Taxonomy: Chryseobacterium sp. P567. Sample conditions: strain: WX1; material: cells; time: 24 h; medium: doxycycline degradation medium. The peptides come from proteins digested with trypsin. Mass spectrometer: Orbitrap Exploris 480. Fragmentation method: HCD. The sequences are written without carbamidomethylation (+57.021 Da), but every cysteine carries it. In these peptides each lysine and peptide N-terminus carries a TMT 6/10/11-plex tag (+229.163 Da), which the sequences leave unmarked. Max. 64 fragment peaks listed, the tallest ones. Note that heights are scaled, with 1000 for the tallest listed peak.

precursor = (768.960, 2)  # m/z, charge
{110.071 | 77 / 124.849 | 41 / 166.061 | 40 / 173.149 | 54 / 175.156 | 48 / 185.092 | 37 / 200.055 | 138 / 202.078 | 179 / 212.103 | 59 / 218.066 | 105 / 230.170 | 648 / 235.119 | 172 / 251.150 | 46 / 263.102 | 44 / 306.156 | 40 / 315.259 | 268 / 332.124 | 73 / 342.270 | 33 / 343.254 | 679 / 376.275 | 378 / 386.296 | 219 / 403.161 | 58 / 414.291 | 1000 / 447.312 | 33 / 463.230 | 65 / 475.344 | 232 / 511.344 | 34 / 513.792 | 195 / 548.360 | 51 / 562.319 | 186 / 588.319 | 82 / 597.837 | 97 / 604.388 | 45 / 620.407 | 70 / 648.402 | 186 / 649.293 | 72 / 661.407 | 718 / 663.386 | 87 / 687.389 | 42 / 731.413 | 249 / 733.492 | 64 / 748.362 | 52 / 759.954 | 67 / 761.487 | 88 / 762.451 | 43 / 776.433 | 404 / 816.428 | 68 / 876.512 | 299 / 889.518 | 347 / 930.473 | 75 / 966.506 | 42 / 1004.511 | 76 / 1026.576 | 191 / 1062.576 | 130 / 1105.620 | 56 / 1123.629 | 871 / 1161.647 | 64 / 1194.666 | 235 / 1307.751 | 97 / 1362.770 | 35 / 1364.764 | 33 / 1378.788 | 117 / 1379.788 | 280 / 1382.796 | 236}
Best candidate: LAPHLDGEVK (0.99)
PTMs: only the fixed ones; Chemical formula: C64[13C]8H119N15[15N]2O19; Calculated mass: 1535.9077 Da; Explained intensity: 76%; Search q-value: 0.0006; Protein: Aminopeptidase P family protein (EU348_03315, A0A411DIP1); Residues whose order the peaks leave open: none
Fragment ions: 110.071 H immonium | 230.170 intact tag | 235.119 internal PH | 251.150 internal HL | 306.156 internal APH | 315.259 a1 | 343.254 b1 | 376.275 y1 | 386.296 a2 | 414.291 b2 | 463.230 internal PHLD | 475.344 y2 | 511.344 b3 | 513.792 y7²⁺ | 562.319 y8²⁺ | 597.837 y9²⁺ | 604.388 y3 | 620.407 a4 | 648.402 b4 | 649.293 internal PHLDGE | 661.407 y4 | 733.492 a5 | 759.954 prec-H2O²⁺ | 761.487 b5 | 776.433 y5 | 876.512 b6 | 889.518 y6 | 1026.576 y7 | 1062.576 b8 | 1105.620 y8-H2O | 1123.629 y8 | 1161.647 b9 | 1194.666 y9